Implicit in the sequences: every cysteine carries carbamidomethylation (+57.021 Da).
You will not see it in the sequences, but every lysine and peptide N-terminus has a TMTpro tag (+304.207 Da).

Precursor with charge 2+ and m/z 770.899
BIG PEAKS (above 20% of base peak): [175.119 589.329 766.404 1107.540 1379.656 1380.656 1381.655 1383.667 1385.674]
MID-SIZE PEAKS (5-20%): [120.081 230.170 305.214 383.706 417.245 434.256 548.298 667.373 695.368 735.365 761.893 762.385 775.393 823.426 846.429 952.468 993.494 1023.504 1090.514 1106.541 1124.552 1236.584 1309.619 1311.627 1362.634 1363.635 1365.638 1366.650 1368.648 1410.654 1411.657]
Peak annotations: 175.119: y1; 417.245: y3; 589.329: y5; 775.393: y7; 846.429: y8; 993.494: y9; 1107.540: y10; 434.256: b1; 548.298: b2; 695.368: b3; 766.404: b4; 823.426: b5; 952.468: b6; 1023.504: b7; 1124.552: b8; 1090.514: y10-NH3; 1106.541: b8-H2O; 667.373: a3; 761.893: prec-H2O^2; 762.385: prec-NH3^2; 120.081: imm F; 305.214: whole tag
Ranking:
* ENFAGEATLQ[Deamidated]R [0.98]
PTMs: deamidation on Q10 | Formula: C60[13C]7H106N16[15N]2O23 | Cleavages seen: 9 of 10 | From protein: Apolipoprotein B-100 (APOB, P04114) | Protein positions: 3548-3558 | Order taken from the database: L9-Q10

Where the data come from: The biological source of the sample is Homo sapiens. Peptides were generated by digestion with trypsin. The spectra come from Orbitrap Exploris 480, and fragmentation was by HCD.